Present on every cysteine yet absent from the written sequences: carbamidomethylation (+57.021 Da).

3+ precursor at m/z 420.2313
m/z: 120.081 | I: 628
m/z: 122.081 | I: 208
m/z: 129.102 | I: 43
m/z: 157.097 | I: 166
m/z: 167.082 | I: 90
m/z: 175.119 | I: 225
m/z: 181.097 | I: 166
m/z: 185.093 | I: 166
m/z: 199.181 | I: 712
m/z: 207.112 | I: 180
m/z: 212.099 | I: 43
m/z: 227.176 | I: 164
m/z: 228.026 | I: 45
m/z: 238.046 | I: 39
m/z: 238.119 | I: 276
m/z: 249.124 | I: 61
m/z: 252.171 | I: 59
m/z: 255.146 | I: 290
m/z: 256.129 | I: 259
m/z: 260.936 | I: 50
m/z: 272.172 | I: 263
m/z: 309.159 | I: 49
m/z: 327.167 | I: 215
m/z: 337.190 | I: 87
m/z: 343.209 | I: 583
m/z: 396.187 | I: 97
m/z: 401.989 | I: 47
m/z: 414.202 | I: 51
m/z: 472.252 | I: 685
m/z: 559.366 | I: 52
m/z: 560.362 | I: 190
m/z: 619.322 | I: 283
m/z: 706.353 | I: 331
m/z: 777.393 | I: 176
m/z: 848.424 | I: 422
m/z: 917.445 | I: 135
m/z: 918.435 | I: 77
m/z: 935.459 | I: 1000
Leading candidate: IIPSAASFEAPR
P(correct): 99%
Matched intensity: 84%; Bonds covered: 10 of 11; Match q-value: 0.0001
Peak labels:
ion	m/z
y9	935.46
a2	199.18
y4	472.25
imm(F)	120.08
y3	343.21
y8	848.42
y6	706.35
y2-17	255.15
y5	619.32
internal PSA-18	238.12
y2	272.17
internal PSA	256.13
y1	175.12
internal PSAA	327.17
y7	777.39
internal PS	185.09
internal PS-28	157.10
b2	227.18
y9-18	917.45
internal PS-18	167.08
y9-17	918.44
internal PSAAS	414.20

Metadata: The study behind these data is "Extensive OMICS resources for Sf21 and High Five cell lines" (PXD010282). The study's record names Spodoptera frugiperda and Trichoplusia ni. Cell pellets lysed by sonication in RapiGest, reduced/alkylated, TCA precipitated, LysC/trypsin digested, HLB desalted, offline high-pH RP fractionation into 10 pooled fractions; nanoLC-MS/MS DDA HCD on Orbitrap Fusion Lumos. Recorded for this sample: strain: High Five; material: cells; extract: tryptic peptides, high pH reversed-phase prefractionated; method: MaxQuant Andromeda peak list, HCD FTMS. Cleavage enzyme: trypsin. Where isotope peaks gave a fragment's charge, it was converted to its singly charged m/z.